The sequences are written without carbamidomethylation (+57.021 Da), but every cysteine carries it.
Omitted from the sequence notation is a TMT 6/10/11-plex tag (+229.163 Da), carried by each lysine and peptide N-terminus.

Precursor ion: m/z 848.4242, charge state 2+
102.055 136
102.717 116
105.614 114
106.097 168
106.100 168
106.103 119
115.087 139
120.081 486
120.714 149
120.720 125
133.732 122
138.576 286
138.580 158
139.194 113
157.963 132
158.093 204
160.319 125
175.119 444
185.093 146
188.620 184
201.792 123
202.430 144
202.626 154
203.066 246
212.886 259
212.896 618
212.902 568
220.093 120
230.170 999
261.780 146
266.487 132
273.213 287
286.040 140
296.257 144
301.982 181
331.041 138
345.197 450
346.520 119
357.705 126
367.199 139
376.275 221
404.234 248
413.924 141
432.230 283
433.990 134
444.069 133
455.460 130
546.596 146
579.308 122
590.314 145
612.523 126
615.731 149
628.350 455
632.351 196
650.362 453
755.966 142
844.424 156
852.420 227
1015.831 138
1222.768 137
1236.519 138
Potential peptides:
  DSPVTDSDQFLSR: very high
Modifications: only the fixed ones
Elemental formula: C69[13C]4H115N18[15N]O27
Theoretical neutral mass: 1694.8314 Da
Precursor mass error: +1.4 ppm
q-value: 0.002
Neutral mass: 1694.834 Da
Fragment annotation: y(1) (175.119), y(5) (650.362), y(7) (852.420), b(1) (345.197), b(2) (432.230), b(4) (628.350), b(6) (844.424), y(1)-NH3 (158.093), y(5)-H2O (632.351), a(2) (404.234), immonium F (120.081), tag ion (230.170)

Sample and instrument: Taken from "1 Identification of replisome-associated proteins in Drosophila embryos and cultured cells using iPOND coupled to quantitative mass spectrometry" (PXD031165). The sample originates from Drosophila melanogaster. Experimental condition: material: whole embryos; time: 3-5 h after egg laying (post-MZT); extract: iPOND streptavidin pull-down of EdU-labelled nascent chromatin; multiplexed conditions: EdU pulse and thymidine chase replicates. For digestion, trypsin was used. Fragmentation used: HCD.